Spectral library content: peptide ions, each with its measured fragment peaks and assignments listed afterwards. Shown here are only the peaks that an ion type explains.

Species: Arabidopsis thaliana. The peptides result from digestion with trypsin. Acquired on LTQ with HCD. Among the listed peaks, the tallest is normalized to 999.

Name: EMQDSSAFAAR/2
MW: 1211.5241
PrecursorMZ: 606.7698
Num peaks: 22
101.07 697 imm Q
102.06 138 a1
120.08 583 imm F
158.09 151 y1-NH3
175.12 772 y1
233.09 701 a2
243.08 421 b2-H2O
246.16 268 y2
261.09 138 b2
317.19 468 y3
346.18 394 y7-H2O++
371.14 483 b3-H2O
464.26 546 y4
467.72 484 y9-H2O++
486.16 154 b4-H2O
535.30 472 y5
622.33 653 y6
709.36 785 y7
806.38 122 y8-H2O
824.39 999 y8
935.42 216 y9-NH3
952.45 520 y9
ID confidence: confident

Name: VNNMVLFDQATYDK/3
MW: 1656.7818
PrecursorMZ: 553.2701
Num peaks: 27
101.07 129 imm Q
104.05 92 imm M
120.08 999 imm F
129.10 206 y1-H2O
130.09 110 y1-NH3
136.08 340 imm Y
147.11 280 y1
214.12 111 b2
244.13 49 y2-H2O
262.14 301 y2
300.17 70 a3
328.16 160 b3
345.16 50 internal-NMV
360.13 74 internal-NNM
425.20 115 y3
431.20 47 a4
442.17 63 b4-NH3
459.20 188 b4
526.25 162 y4
541.24 48 b5-NH3
558.26 78 b5
591.30 766 y10-H2O++
597.29 171 y5
708.32 96 y6-NH3
725.34 62 y6
840.37 140 y7
987.44 80 y8
ID confidence: confident

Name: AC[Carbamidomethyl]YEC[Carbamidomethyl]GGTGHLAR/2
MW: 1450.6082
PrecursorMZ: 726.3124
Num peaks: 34
102.06 32 imm E
110.07 94 imm H
133.04 98 imm C(cam)
136.08 489 imm Y
175.12 305 y1
204.08 240 a2
232.07 999 b2
246.16 229 y2
265.12 109 internal-YE-CO
293.11 151 internal-YE
296.11 106 internal-C[Carbamidomethyl]Y-CO
324.10 67 internal-C[Carbamidomethyl]Y
359.24 128 y3
395.14 199 b3
453.14 121 internal-C[Carbamidomethyl]YE
464.72 143 y9++
496.29 75 y4
520.24 66 y10-H2O++
524.18 93 b4
529.24 57 y10++
553.32 141 y5
610.77 137 y11++
654.36 85 y6
682.28 34 y12-NH3++
690.80 103 y12++
711.39 133 y7
717.30 45 p-H2O++
751.38 35 y8-NH3
768.41 571 y8
911.42 32 y9-NH3
928.44 661 y9
1039.46 52 y10-H2O
1057.48 459 y10
1220.54 384 y11
ID confidence: confident